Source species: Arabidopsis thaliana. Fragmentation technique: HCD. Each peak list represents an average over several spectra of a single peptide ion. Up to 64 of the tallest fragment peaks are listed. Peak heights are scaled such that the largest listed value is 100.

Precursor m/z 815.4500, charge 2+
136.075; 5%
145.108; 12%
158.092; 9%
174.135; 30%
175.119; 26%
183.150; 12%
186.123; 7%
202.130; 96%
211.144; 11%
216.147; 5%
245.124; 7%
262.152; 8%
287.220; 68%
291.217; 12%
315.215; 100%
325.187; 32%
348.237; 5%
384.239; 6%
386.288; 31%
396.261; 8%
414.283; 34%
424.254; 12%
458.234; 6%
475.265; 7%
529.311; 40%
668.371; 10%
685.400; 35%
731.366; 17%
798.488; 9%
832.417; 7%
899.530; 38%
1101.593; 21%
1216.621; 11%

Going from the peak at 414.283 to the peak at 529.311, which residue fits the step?
The separation is 115.028, consistent with aspartate (D) at residue mass 115.027.

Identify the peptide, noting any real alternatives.
[+144.1021]-GLVDSDTLPLNVSR
How sure: 0.99

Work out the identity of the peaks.
b2 = 315.22, b1 = 202.13, a2 = 287.22, b4 = 529.31, y8 = 899.53, y6 = 685.40, b3 = 414.28, PLN internal = 325.19, a3 = 386.29, a1 = 174.14, y1 = 175.12, y10 = 1101.59, b6 = 731.37, LP-CO internal = 183.15, cleaved tag = 145.11, PLNV internal = 424.25, LP internal = 211.14, y11 = 1216.62, y6-NH3 = 668.37, y7 = 798.49, y1-NH3 = 158.09, y2 = 262.15, y4 = 475.27, y2-NH3 = 245.12, b7 = 832.42, y4-NH3 = 458.23